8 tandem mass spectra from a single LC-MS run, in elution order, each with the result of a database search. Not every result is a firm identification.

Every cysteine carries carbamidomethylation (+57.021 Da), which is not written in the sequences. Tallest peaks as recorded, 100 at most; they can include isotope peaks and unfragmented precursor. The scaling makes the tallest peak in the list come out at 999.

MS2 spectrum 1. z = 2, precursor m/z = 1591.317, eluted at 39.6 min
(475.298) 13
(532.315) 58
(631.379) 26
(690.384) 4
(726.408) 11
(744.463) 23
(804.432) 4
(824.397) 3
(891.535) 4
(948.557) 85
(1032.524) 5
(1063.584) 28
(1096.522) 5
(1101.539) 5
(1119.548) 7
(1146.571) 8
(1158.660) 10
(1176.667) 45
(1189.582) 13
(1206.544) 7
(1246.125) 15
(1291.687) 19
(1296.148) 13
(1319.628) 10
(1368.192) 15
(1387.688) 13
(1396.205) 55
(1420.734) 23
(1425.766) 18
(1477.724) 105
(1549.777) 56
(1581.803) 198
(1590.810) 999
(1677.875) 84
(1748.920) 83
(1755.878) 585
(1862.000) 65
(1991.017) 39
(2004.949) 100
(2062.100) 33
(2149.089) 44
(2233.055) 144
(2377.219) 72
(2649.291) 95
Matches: {"IIYGGSVNGGNSAELAKEEDIDGFLVGGASLK at M+1": 0.99}
Chemical formula: C139H222N36O49; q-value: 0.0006; Protein: Triosephosphate isomerase, chloroplastic (TIM, Q9SKP6); Species: Arabidopsis thaliana; Observed mass: 3180.619 Da (M+1 peak)
Interpreted peaks: 475.298 y(5), 532.315 y(6), 631.379 y(7), 690.384 b(7), 744.463 y(8), 804.432 b(8), 891.535 y(9), 948.557 y(10), 1032.524 b(11), 1063.584 y(11), 1101.539 b(12)-H2O, 1119.548 b(12), 1158.660 y(12)-H2O, 1176.667 y(12), 1246.125 y(25)(2+), 1291.687 y(13), 1319.628 b(14), 1387.688 y(29)-NH3(2+), 1396.205 y(29)(2+), 1420.734 y(14), 1477.724 y(30)(2+), 1549.777 y(15), 1581.803 prec-H2O(2+), 1590.810 prec(2+), 1677.875 y(16), 1748.920 y(17), 1862.000 y(18), 1991.017 y(19), 2004.949 b(20), 2062.100 y(20), 2149.089 y(21), 2233.055 b(22), 2377.219 y(24), 2649.291 b(26)

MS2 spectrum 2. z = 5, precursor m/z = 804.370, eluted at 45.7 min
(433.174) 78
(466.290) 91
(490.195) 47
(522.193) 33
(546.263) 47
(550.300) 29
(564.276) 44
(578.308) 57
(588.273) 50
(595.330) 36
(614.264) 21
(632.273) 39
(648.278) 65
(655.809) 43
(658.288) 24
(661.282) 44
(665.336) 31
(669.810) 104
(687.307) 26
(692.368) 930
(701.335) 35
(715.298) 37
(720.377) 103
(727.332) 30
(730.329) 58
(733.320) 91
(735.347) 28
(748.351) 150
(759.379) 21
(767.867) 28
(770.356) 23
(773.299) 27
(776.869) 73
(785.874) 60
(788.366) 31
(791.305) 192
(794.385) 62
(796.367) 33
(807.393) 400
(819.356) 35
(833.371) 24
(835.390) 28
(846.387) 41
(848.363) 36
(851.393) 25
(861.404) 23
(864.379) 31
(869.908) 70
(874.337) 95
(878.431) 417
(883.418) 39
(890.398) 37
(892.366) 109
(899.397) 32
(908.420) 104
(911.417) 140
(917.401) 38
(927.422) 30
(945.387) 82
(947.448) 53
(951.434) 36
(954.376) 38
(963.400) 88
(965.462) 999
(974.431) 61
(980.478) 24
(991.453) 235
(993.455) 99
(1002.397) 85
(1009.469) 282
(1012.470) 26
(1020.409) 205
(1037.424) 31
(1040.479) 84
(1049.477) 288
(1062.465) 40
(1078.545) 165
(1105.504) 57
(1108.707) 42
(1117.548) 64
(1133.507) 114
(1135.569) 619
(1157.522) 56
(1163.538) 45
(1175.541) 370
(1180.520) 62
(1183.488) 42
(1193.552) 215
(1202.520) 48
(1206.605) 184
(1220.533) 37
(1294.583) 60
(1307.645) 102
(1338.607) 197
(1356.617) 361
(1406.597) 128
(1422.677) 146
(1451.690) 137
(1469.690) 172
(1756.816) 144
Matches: {"YLGPFSENTPSYLTGEYPGDYGWDTAGLSADPETFAK at M+1": 0.99}
Chemical formula: C184H254N40O62; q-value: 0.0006; Observed mass: 4016.814 Da (M+1 peak)
Interpreted peaks: 433.174 internal-YPGD, 490.195 internal-PGDYG, 665.336 b(6), 692.368 y(6), 796.367 y(15)-NH3(2+), 807.393 y(7), 861.404 y(8)-NH3, 878.431 y(8), 908.420 b(8), 947.448 y(9)-H2O, 965.462 y(9), 991.453 b(9)-H2O, 1009.469 b(9), 1040.479 y(20)-H2O(2+), 1049.477 y(20)(2+), 1078.545 y(10), 1117.548 y(11)-H2O, 1135.569 y(11), 1175.541 b(11)-H2O, 1193.552 b(11), 1206.605 y(12), 1307.645 y(13), 1338.607 b(12)-H2O, 1356.617 b(12), 1422.677 y(14), 1451.690 b(13)-H2O, 1469.690 b(13), 1756.816 b(16)

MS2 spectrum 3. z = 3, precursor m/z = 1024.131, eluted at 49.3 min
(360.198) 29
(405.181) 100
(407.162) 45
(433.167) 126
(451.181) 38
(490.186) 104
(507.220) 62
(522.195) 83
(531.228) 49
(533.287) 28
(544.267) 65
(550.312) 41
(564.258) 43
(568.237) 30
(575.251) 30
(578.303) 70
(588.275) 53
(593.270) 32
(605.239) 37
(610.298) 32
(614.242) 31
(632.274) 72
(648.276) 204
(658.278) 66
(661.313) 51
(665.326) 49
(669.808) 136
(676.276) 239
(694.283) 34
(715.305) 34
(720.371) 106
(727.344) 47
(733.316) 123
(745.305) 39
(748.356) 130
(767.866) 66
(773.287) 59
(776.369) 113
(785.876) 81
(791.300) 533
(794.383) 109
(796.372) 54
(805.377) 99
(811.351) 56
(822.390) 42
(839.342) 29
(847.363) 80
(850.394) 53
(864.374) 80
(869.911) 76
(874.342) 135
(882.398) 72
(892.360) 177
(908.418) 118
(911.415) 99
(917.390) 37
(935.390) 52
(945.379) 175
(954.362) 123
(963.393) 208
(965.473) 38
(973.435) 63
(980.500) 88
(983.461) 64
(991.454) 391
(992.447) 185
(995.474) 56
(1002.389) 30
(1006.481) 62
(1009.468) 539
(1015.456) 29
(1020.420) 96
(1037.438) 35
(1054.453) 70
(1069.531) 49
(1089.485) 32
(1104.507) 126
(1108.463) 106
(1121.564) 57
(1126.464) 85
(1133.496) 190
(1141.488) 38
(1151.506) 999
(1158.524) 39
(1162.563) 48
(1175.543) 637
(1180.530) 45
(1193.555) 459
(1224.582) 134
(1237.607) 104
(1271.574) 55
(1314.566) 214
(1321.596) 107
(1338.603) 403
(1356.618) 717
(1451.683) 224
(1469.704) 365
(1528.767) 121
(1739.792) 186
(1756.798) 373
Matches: {"YLGPFSENTPSYLTGEYPGDYGWDTAGL": 0.90}
Chemical formula: C142H192N30O47; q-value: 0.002; Observed mass: 3069.371 Da; Specificity: one end was not made by the enzyme
Interpreted peaks: 451.181 internal-TGEY, 575.251 internal-PFSEN, 578.303 b(5), 665.326 b(6), 676.276 internal-PGDYGW, 776.369 b(7)-H2O, 794.383 b(7), 882.398 y(8), 908.418 b(8), 991.454 b(9)-H2O, 1009.468 b(9), 1054.453 y(10), 1089.485 b(10)-NH3, 1133.496 y(11)-H2O, 1151.506 y(11), 1175.543 b(11)-H2O, 1193.555 b(11), 1314.566 y(12), 1338.603 b(12)-H2O, 1356.618 b(12), 1451.683 b(13)-H2O, 1469.704 b(13), 1739.792 b(16)-NH3, 1756.798 b(16)

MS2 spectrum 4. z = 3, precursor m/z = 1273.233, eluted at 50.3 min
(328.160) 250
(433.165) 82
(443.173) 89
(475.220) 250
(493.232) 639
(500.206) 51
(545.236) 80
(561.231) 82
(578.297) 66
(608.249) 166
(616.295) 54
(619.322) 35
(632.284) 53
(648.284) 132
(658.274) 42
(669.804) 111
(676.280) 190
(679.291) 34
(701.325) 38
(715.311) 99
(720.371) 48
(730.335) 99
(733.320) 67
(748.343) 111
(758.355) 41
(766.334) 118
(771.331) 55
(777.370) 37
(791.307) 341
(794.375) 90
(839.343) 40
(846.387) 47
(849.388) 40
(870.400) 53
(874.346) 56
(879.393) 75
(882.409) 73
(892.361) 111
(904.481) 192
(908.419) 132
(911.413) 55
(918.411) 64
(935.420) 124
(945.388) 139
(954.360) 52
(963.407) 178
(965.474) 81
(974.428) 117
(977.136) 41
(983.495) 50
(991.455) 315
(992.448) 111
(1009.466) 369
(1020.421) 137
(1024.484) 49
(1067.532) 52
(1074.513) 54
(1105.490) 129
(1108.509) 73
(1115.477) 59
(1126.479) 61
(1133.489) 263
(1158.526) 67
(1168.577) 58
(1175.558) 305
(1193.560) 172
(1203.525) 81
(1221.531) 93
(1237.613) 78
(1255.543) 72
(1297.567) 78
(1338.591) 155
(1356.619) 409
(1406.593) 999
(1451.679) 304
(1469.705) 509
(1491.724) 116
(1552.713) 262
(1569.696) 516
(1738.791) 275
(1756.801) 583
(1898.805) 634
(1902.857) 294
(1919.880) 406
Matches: {"YLGPFSENTPSYLTGEYPGDYGWDTAGLSADPETF": 0.90}
Chemical formula: C175H237N37O60; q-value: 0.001; Observed mass: 3816.677 Da; Specificity: one end was not made by the enzyme
Interpreted peaks: 475.220 y(4)-H2O, 493.232 y(4), 578.297 b(5), 608.249 y(5), 679.291 y(6), 766.334 y(7), 794.375 b(7), 879.393 y(8), 908.419 b(8), 918.411 y(9)-H2O, 991.455 b(9)-H2O, 1009.466 b(9), 1108.509 y(11), 1175.558 b(11)-H2O, 1193.560 b(11), 1338.591 b(12)-H2O, 1356.619 b(12), 1451.679 b(13)-H2O, 1469.705 b(13), 1552.713 b(14)-H2O, 1738.791 b(16)-H2O, 1756.801 b(16), 1898.805 y(18), 1902.857 b(17)-NH3, 1919.880 b(17)

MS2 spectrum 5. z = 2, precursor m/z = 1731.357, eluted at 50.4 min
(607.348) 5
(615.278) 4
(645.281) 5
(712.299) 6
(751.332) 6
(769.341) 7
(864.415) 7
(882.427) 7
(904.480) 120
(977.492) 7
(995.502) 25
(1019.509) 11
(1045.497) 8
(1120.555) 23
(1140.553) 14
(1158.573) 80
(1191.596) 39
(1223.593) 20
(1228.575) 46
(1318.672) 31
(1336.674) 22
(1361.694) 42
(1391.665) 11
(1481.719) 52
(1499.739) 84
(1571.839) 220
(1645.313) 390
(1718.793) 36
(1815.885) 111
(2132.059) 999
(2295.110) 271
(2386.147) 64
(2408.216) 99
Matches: {"GDGPLGEAEDLLYPGGSFDPLGLATDPEAFAELK": 0.90}
Chemical formula: C156H233N35O54; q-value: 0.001; Observed mass: 3460.699 Da; Specificity: one end was not made by the enzyme
Interpreted peaks: 607.348 y(5), 904.480 y(8), 1019.509 y(9), 1120.555 y(10), 1191.596 y(11), 1318.672 y(25)(2+), 1361.694 y(13), 1571.839 y(15), 1645.313 y(32)(2+), 2132.059 y(21), 2295.110 y(22), 2408.216 y(23)

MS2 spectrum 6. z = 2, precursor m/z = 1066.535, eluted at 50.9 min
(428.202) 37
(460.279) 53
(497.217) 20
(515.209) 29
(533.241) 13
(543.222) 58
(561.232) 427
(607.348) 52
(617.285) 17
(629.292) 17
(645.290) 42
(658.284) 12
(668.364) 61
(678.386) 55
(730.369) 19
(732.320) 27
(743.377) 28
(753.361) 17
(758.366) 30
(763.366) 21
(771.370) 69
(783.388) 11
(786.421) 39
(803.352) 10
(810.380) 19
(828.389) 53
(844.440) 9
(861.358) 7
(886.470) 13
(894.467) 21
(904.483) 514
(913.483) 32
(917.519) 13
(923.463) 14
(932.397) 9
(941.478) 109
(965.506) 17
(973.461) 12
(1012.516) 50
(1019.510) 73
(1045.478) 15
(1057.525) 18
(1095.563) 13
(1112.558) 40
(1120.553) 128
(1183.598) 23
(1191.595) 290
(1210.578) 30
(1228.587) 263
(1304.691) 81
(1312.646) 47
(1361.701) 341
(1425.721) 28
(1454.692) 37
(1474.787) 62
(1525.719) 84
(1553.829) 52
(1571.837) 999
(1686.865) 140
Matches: {"PGGSFDPLGLATDPEAFAELK": 0.99}
Chemical formula: C97H146N22O32; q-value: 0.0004; Observed mass: 2131.055 Da; Specificity: one end was not made by the enzyme
Interpreted peaks: 460.279 y(4), 533.241 a(6), 543.222 b(6)-H2O, 561.232 b(6), 607.348 y(5), 645.290 internal-PEAFAE, 658.284 b(7), 678.386 y(6), 743.377 a(8), 753.361 b(8)-H2O, 771.370 b(8), 786.421 y(15)(2+), 810.380 b(9)-H2O, 828.389 b(9), 886.470 y(8)-H2O, 904.483 y(8), 913.483 a(10), 923.463 b(10)-H2O, 941.478 b(10), 1012.516 b(11), 1019.510 y(9), 1057.525 prec-H2O(2+), 1120.553 y(10), 1191.595 y(11), 1210.578 b(13)-H2O, 1228.587 b(13), 1304.691 y(12), 1361.701 y(13), 1454.692 b(15), 1474.787 y(14), 1525.719 b(16), 1553.829 y(15)-H2O, 1571.837 y(15), 1686.865 y(16)

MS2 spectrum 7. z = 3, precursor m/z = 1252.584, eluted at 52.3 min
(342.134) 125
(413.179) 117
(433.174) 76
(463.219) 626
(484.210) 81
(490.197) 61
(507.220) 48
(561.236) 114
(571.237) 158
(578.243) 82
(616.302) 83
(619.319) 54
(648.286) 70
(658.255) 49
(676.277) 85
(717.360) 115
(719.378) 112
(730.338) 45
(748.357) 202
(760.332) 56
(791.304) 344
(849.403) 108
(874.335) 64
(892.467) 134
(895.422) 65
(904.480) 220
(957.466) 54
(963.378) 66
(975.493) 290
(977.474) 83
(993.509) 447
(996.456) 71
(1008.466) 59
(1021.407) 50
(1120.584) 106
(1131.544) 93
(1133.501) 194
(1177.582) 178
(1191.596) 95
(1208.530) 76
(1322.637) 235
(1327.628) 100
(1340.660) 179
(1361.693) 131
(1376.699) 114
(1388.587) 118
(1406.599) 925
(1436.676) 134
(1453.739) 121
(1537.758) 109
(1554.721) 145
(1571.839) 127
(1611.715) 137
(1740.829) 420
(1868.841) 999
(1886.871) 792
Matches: {"YLGPFSVQTPSYLTGEFPGDYGWDTAGLSADPEAF": 0.90}
Chemical formula: C175H239N37O56; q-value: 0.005; Protein: Chlorophyll a-b binding protein 3, chloroplastic (LHCB3, Q9S7M0); Species: Arabidopsis thaliana; Observed mass: 3754.730 Da; Specificity: one end was not made by the enzyme
Interpreted peaks: 433.174 internal-PGDY, 463.219 y(4), 490.197 internal-PGDYG, 578.243 y(5), 676.277 internal-PGDYGW, 849.403 y(8), 892.467 b(8), 975.493 b(9)-H2O, 977.474 y(10), 993.509 b(9), 1177.582 b(11), 1322.637 b(12)-H2O, 1340.660 b(12), 1453.739 b(13), 1537.758 b(14)-NH3, 1740.829 b(16)

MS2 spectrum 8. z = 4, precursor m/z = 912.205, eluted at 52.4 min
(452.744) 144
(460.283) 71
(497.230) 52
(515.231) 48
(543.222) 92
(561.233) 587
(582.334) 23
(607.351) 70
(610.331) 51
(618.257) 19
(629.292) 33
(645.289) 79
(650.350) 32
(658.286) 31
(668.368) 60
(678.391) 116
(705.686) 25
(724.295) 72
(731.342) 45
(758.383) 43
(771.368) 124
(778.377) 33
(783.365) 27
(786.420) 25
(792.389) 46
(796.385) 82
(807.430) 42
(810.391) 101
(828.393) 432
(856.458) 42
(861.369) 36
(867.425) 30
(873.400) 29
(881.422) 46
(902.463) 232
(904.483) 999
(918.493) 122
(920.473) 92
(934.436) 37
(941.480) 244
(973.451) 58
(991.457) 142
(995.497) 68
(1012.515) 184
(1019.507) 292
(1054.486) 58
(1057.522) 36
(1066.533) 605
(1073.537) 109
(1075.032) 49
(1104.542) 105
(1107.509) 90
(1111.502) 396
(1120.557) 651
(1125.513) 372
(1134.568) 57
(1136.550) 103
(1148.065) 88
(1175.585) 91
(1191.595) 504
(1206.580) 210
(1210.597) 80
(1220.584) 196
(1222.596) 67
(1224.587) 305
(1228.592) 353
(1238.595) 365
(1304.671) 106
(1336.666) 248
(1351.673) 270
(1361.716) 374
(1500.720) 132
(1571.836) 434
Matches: {"VAGDGPLGEAE(+14.02)DLLYPGGSFDPLGLATDPEAFAELK": 0.50, "VAGDGPLGEAED(+14.02)LLYPGGSFDPLGLATDPEAFAELK": 0.35}
Observed mass: 3644.791 Da
Interpreted peaks (top candidate): 452.744 y(8)(2+), 460.283 y(4), 497.230 b(6), 561.233 internal-PGGSFD, 607.351 y(5), 610.331 b(7), 645.289 internal-PEAFAE, 678.391 y(6), 778.377 b(9)-H2O, 786.420 y(15)(2+), 796.385 b(9), 807.430 y(7), 867.425 b(10), 904.483 y(8), 1019.507 y(9), 1057.522 y(21)-H2O(2+), 1066.533 y(21)(2+), 1107.509 b(12)-H2O, 1120.557 y(10), 1125.513 b(12), 1148.065 y(22)(2+), 1191.595 y(11), 1210.597 a(13), 1220.584 b(13)-H2O, 1238.595 b(13), 1304.671 y(12), 1351.673 b(14), 1361.716 y(13), 1571.836 y(15)

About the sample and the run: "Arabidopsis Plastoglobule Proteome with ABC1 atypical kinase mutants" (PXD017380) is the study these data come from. The sample was taken from Arabidopsis thaliana. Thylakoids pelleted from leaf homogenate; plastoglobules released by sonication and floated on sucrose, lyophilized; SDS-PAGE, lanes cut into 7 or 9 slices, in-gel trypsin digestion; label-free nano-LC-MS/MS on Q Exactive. Experimental condition: strain: Col-0; time: 2.5 weeks growth; medium: soil, 16 hour photoperiod. Proteins were cut into peptides with trypsin. Instrument = Q Exactive.